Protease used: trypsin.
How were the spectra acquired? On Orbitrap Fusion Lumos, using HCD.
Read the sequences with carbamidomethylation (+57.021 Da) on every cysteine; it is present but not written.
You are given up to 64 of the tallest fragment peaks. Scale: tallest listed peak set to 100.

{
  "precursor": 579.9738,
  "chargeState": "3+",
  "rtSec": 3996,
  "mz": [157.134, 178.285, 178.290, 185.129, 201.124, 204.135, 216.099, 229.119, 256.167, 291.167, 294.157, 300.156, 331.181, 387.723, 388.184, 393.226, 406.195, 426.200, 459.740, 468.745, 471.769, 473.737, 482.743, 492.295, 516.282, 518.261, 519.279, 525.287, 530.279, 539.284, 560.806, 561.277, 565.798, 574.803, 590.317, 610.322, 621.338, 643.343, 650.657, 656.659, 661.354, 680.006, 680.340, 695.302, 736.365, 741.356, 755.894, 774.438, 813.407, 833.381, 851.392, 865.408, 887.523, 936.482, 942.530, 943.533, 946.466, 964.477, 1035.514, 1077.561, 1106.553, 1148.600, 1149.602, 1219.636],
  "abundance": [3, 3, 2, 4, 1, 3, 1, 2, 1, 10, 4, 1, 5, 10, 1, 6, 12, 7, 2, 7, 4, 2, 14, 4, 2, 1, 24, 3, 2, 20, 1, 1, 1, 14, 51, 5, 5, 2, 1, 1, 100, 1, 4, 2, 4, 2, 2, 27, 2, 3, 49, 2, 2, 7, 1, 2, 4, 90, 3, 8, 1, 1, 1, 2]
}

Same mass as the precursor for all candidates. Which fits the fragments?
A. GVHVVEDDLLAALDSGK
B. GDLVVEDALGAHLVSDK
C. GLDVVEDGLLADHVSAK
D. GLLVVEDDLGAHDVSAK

A: GVHVVEDDLLAALDSGK. Matched b and y ion counts: 25 for A, 0 for B, 0 for C and 3 for D.

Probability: 0.99
Peak annotations: 157.13 internal LA-CO, 185.13 internal LA, 201.12 internal VE-CO, 204.14 y2, 229.12 internal VE, 256.17 internal LAA, 291.17 y3, 294.16 b3, 300.16 internal ALD, 331.18 y7++, 387.72 y8++, 388.18 y4-H2O, 393.23 b4, 406.20 y4, 426.20 b8++, 473.74 b9-H2O++, 482.74 b9++, 492.30 b5, 519.28 y5, 530.28 b10-H2O++, 539.28 b10++, 565.80 b11-H2O++, 574.80 b11++, 590.32 y6, 610.32 b12++, 621.34 b6, 643.34 y7-H2O, 661.35 y7, 736.37 b7, 774.44 y8, 833.38 b8-H2O, 851.39 b8, 887.52 y9, 936.48 a9, 946.47 b9-H2O, 964.48 b9, 1077.56 b10, 1148.60 b11, 1149.60 b11 isotope, 1219.64 b12